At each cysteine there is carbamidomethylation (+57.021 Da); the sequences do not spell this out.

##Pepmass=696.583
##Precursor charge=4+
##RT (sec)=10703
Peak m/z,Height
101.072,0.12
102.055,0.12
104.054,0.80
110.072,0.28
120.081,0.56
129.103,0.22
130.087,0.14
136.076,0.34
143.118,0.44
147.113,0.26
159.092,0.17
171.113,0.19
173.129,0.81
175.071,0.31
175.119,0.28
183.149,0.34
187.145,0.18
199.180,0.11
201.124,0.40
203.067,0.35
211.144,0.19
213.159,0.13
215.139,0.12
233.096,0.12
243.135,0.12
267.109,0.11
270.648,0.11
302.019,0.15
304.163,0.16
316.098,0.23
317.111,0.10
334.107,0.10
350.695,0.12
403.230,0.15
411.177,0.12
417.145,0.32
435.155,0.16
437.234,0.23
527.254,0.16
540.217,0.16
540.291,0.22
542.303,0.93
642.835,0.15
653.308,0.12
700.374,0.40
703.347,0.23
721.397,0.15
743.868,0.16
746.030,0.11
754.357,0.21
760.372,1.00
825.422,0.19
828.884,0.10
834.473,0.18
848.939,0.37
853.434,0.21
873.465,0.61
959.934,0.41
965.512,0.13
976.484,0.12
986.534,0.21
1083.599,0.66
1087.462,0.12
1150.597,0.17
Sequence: DSMTISWHEPLSDGGSPILGYHVER - 99%
Calculated mass: 2782.3021 Da; Cleavages seen: 16 of 24; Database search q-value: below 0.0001
Annotation:
- 760.372: y6
- 542.303: y9^2
- 173.129: int IS-CO
- 104.054: imm M
- 1083.599: y9
- 873.465: y7
- 143.118: int LG-CO
- 201.124: int IS
- 848.939: y16^2
- 203.067: b2
- 183.149: int PL-CO
- 136.076: imm Y
- 417.145: b4-H2O
- 175.071: a2
- 110.072: imm H
- 175.119: y1
- 316.098: b3-H2O
- 437.234: y7^2
- 703.347: y5
- 540.291: y4
- 986.534: y8
- 211.144: int PL
- 171.113: int LG
- 187.145: int TI-CO
- 159.092: imm W
- 435.155: b4
- 743.868: y14^2
- 304.163: y2
- 540.217: int SWHE
- 642.835: y12^2
- 403.230: y3
- 102.055: imm E
- 1087.462: b9
- 215.139: int TI
- 233.096: int MT
- 411.177: int SWH
- 267.109: int HE
- 270.648: y4^2
- 746.030: y20^3
- 317.111: int SDGG
- 334.107: b3

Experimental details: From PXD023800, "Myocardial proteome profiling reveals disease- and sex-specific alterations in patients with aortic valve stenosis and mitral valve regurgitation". The sample derives from Homo sapiens. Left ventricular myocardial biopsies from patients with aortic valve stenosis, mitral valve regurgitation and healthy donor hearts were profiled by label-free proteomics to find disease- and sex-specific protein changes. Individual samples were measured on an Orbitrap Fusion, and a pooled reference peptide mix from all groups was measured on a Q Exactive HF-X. Experimental condition: run type: pooled QC; method: Q Exactive HF-X, label-free data-dependent acquisition, unfractionated. Proteins were subjected to digestion with trypsin. Fragmentation = HCD.